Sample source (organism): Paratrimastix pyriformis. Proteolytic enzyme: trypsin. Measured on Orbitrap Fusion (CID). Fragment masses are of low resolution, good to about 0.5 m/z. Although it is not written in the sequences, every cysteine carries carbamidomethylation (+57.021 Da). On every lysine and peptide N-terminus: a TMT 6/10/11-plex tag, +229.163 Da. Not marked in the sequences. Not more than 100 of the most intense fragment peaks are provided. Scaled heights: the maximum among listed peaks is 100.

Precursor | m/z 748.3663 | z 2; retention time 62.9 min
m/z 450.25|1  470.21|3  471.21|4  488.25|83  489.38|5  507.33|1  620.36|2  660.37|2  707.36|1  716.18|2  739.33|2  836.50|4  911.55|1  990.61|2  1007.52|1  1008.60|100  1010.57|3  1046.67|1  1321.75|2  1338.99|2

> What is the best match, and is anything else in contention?
  GYGLSEGDPSER [very strong]

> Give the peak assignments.
1008.60 is b8, 488.25 is y4, 836.50 is b6, 471.21 is y4-NH3, 470.21 is y4-H2O, 620.36 is b4, 1321.75 is b11, 660.37 is y6, 990.61 is b8-H2O, 507.33 is b3

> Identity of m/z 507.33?
m/z 507.33, ion b3, the first 3 residues (GYG), charge 1+.

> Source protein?
Serine protease (PAPYR_8003, A0ABQ8UD34), residues 113 to 124.

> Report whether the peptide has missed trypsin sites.
No missed sites.

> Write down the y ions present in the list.
y4 and y6.